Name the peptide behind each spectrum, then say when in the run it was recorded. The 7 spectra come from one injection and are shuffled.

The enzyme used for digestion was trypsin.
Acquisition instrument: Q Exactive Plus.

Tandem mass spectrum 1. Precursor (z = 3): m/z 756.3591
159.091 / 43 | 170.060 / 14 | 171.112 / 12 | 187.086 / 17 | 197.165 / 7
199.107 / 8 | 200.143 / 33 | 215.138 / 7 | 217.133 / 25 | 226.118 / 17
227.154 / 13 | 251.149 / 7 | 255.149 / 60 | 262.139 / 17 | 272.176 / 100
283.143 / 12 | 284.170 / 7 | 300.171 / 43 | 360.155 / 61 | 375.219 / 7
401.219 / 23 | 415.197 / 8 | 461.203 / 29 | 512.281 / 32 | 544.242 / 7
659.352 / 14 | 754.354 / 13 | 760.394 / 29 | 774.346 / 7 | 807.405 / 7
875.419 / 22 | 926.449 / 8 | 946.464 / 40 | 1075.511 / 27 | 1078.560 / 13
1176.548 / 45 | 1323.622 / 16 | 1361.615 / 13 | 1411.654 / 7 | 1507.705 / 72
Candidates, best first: {"WLTPFDPSFTEADTFHLDK": "99%"}
Peak labels:
| m/z | ion |
|---|---|
| 159.091 | imm. W |
| 171.112 | int(TP-CO) |
| 199.107 | int(TP) |
| 215.138 | int(LT) |
| 251.149 | int(HL) |
| 262.139 | y2 |
| 272.176 | a2 |
| 300.171 | b2 |
| 360.155 | int(PFD) |
| 375.219 | y3 |
| 401.219 | b3 |
| 461.203 | int(TPFD) |
| 512.281 | y4 |
| 544.242 | int(PFDPS) |
| 659.352 | y5 |
| 754.354 | y13(2+) |
| 760.394 | y6 |
| 875.419 | y7 |
| 926.449 | b8-H2O |
| 946.464 | y8 |
| 1075.511 | y9 |
| 1176.548 | y10 |
| 1323.622 | y11 |
| 1507.705 | y13 |
Retention time: 154.1 min

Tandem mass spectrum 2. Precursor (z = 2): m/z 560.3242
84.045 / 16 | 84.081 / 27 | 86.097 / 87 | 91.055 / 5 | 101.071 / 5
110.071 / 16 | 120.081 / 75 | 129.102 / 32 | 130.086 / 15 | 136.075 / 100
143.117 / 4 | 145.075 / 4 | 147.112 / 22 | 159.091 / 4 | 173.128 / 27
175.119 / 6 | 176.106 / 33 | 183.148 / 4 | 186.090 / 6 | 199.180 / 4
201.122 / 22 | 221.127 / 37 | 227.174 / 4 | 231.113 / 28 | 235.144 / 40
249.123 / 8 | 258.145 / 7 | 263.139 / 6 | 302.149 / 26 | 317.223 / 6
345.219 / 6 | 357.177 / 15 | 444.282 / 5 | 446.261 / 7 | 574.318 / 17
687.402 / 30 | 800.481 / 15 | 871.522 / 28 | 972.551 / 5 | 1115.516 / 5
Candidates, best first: {"FTALIQDLAK": "99%"}
Peak labels:
| m/z | ion |
|---|---|
| 84.045 | imm. Q-NH3 |
| 84.081 | imm. K-NH3 |
| 86.097 | imm. L/I |
| 101.071 | imm. Q |
| 120.081 | imm. F |
| 129.102 | y1-H2O |
| 130.086 | y1-NH3 |
| 147.112 | y1 |
| 199.180 | int(LI-CO) |
| 201.122 | y2-NH3 |
| 221.127 | a2 |
| 227.174 | int(LI) |
| 231.113 | b2-H2O |
| 249.123 | b2 |
| 302.149 | b3-H2O |
| 357.177 | int(IQD) |
| 446.261 | y4 |
| 574.318 | y5 |
| 687.402 | y6 |
| 800.481 | y7 |
| 871.522 | y8 |
Retention time: 113.0 min

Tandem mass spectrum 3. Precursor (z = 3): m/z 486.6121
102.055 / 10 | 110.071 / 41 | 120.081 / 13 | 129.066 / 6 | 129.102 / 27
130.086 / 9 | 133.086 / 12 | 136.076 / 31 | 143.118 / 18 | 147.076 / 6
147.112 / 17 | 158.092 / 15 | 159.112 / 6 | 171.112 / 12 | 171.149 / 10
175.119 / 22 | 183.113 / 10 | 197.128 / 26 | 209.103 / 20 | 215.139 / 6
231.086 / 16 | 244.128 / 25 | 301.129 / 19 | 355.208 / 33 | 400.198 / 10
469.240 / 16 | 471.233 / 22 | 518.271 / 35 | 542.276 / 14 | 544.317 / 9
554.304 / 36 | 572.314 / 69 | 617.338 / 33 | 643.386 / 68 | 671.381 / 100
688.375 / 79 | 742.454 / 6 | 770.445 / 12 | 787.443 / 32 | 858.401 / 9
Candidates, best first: {"GRGTLSVVAVYHAK": "99%"}
Peak labels:
| m/z | ion |
|---|---|
| 110.071 | imm. H |
| 129.102 | y1-H2O |
| 130.086 | y1-NH3 |
| 136.076 | imm. Y |
| 143.118 | int(VA-CO) |
| 147.112 | y1 |
| 171.112 | int(VA) |
| 197.128 | int(TL-H2O) |
| 209.103 | int(HA) |
| 215.139 | int(TL) |
| 301.129 | int(YH) |
| 355.208 | y3 |
| 400.198 | int(VYH) |
| 471.233 | int(AVYH) |
| 518.271 | y4 |
| 544.317 | a6 |
| 554.304 | b6-H2O |
| 572.314 | b6 |
| 617.338 | y5 |
| 643.386 | a7 |
| 671.381 | b7 |
| 688.375 | y6 |
| 742.454 | a8 |
| 770.445 | b8 |
| 787.443 | y7 |
Retention time: 63.2 min

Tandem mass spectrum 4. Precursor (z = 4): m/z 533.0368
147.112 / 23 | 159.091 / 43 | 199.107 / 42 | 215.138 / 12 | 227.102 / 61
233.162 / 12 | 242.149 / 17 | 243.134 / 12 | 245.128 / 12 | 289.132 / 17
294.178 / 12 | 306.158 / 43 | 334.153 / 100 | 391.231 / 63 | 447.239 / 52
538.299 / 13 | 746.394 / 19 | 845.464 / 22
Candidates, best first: {"WFLLEQPEIQVAHFPFK": "99%"}
Peak labels:
| m/z | ion |
|---|---|
| 147.112 | y1 |
| 159.091 | imm. W |
| 199.107 | int(PE-CO) |
| 215.138 | int(LE-CO) |
| 227.102 | int(PE) |
| 242.149 | int(IQ) |
| 243.134 | int(LE) |
| 245.128 | int(FP) |
| 294.178 | y2 |
| 306.158 | a2 |
| 334.153 | b2 |
| 391.231 | y3 |
| 447.239 | b3 |
| 538.299 | y4 |
| 746.394 | y6 |
| 845.464 | y7 |
Retention time: 158.3 min

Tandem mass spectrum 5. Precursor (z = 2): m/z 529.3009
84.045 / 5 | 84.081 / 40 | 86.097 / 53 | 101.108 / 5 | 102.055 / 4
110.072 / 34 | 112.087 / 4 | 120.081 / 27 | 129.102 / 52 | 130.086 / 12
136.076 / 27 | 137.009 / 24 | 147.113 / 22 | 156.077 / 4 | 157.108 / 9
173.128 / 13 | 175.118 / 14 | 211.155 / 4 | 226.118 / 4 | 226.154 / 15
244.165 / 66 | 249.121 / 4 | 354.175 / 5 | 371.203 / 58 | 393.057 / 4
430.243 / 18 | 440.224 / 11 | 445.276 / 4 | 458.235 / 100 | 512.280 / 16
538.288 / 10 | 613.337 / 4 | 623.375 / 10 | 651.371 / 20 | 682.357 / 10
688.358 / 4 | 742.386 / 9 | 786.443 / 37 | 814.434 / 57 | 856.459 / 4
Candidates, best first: {"RPHFLYPK": "98%"}
Peak labels:
| m/z | ion |
|---|---|
| 84.081 | imm. K-NH3 |
| 86.097 | imm. L/I |
| 101.108 | imm. K |
| 110.072 | imm. H |
| 112.087 | imm. R-NH3 |
| 120.081 | imm. F |
| 129.102 | y1-H2O |
| 130.086 | y1-NH3 |
| 136.076 | imm. Y |
| 147.113 | y1 |
| 226.154 | y2-H2O |
| 244.165 | y2 |
| 538.288 | b4 |
| 623.375 | a5 |
| 651.371 | b5 |
| 786.443 | a6 |
| 814.434 | b6 |
Retention time: 50.1 min

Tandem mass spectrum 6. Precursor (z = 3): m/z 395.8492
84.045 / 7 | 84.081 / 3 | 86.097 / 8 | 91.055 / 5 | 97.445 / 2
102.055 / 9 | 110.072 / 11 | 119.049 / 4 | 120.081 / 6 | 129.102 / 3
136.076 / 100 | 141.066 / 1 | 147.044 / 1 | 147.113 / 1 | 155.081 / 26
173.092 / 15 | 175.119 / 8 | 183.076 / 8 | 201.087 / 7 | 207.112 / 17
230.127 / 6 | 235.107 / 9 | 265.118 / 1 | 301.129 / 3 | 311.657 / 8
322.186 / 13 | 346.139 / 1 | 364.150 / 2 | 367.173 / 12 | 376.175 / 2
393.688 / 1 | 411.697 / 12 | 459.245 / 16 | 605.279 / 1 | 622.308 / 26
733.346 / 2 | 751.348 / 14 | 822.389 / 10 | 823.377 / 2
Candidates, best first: {"EAYAEYHFR": "99%"}
Peak labels:
| m/z | ion |
|---|---|
| 84.045 | imm. E-H2O |
| 102.055 | a1 |
| 110.072 | imm. H |
| 120.081 | imm. F |
| 136.076 | imm. Y |
| 173.092 | a2 |
| 175.119 | y1 |
| 183.076 | b2-H2O |
| 201.087 | b2 |
| 207.112 | int(AY-CO) |
| 230.127 | y3(2+) |
| 235.107 | int(AY) |
| 301.129 | int(YH) |
| 311.657 | y4(2+) |
| 322.186 | y2 |
| 346.139 | b3-H2O |
| 364.150 | b3 |
| 367.173 | y5-H2O(2+) |
| 376.175 | y5(2+) |
| 411.697 | y6(2+) |
| 459.245 | y3 |
| 605.279 | y4-NH3 |
| 622.308 | y4 |
| 733.346 | y5-H2O |
| 751.348 | y5 |
| 822.389 | y6 |
Retention time: 57.1 min

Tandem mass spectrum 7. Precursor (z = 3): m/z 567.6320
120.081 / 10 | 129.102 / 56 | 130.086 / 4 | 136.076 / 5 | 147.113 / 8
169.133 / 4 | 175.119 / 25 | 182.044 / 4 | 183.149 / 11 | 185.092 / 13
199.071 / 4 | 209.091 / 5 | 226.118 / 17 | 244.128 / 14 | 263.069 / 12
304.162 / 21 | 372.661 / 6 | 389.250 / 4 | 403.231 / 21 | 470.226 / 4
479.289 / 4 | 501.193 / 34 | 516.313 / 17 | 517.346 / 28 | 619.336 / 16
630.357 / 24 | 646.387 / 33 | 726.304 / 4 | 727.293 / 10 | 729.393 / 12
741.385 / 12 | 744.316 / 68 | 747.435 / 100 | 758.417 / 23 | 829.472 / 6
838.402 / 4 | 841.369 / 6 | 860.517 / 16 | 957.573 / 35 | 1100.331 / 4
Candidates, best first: {"KDPSSNDPLTETIRK": "99%"}
Peak labels:
| m/z | ion |
|---|---|
| 129.102 | y1-H2O |
| 130.086 | y1-NH3 |
| 147.113 | y1 |
| 185.092 | int(PS) |
| 226.118 | b2-H2O |
| 244.128 | b2 |
| 372.661 | b7(2+) |
| 479.289 | y8(2+) |
| 501.193 | int(PSSND) |
| 517.346 | y4 |
| 646.387 | y5 |
| 726.304 | b7-H2O |
| 727.293 | b7-NH3 |
| 744.316 | b7 |
| 747.435 | y6 |
| 841.369 | b8 |
| 860.517 | y7 |
| 957.573 | y8 |
Retention time: 54.7 min